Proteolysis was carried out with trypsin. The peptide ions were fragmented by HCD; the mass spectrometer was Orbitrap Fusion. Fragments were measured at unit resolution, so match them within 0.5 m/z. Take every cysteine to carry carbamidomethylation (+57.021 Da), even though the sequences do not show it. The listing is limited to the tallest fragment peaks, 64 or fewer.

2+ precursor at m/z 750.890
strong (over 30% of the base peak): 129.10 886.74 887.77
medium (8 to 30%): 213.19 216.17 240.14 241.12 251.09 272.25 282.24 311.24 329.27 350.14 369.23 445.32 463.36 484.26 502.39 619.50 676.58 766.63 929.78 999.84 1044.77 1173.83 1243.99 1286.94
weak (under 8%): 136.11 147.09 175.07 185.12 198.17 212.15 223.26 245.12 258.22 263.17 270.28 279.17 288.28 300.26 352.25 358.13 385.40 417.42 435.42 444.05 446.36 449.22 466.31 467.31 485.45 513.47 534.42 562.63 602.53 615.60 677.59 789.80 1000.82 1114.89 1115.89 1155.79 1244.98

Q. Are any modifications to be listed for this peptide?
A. No, there is none to report.

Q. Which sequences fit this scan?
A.
1. EQEDLPLYQLPR (0.99)

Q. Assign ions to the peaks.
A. Y immonium = 136.11, b2-H2O = 240.14, b2 = 258.22, y2 = 272.25, b3-H2O = 369.23, y3 = 385.40, y7²⁺ = 444.05, b4-H2O = 484.26, b4 = 502.39, y4 = 513.47, y5 = 676.58, y5 iso1 = 677.59, y7 = 886.74, y7 iso1 = 887.77, y8 = 999.84, y8 iso1 = 1000.82, y9 = 1114.89, y9 iso1 = 1115.89, y10 = 1243.99, y10 iso1 = 1244.98

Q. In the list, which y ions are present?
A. y2, y3, y4, y5, y7, y8, y9 and y10.

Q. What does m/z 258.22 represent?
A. The peak at m/z 258.22 comes from b2, that is, the first 2 residues (EQ), charge 1+.

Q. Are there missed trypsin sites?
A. Zero missed sites.

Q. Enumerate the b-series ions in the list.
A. b2 and b4.